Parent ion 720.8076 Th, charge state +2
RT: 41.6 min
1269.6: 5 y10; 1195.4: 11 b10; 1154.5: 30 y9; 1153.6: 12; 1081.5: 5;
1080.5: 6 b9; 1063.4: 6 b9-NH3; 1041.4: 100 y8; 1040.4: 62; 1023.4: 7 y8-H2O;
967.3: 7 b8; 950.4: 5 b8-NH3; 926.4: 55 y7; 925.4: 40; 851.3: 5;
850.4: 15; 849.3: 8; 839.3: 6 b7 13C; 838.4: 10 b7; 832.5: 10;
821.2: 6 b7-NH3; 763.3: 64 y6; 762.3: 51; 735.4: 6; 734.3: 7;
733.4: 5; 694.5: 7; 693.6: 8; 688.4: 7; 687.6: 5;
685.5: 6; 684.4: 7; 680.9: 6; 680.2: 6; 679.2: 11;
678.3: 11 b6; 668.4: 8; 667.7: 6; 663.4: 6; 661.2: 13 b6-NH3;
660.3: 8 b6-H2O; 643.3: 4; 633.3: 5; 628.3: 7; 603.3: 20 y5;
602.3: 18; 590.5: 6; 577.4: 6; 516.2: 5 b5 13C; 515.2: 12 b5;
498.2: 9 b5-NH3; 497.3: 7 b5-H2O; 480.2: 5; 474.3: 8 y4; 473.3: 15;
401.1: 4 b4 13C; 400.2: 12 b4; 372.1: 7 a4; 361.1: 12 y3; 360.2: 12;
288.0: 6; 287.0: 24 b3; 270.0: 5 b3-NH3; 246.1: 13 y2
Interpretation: NGDIDYC[Carbamidomethyl]ELN[Deamidated]AR
Confidence: 0.90
Close rivals: N[Deamidated]GDIDYC[Carbamidomethyl]ELNAR 0.05
These differ only in where the modification sits.
Mods: carbamidomethylation on C7 and deamidation on N10; Elemental formula: C58H89N17O24S; Explained intensity: 55%; Precursor neutral mass: 1439.601 Da; Order not fixed by the main ion series: N1-G2, A11-R12

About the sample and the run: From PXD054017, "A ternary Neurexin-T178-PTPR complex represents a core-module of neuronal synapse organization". Organisms in this study: Mus musculus and Rattus norvegicus. Digested with trypsin. Fragmentation used: CID. The fragment scans are low resolution (about ±0.5 m/z).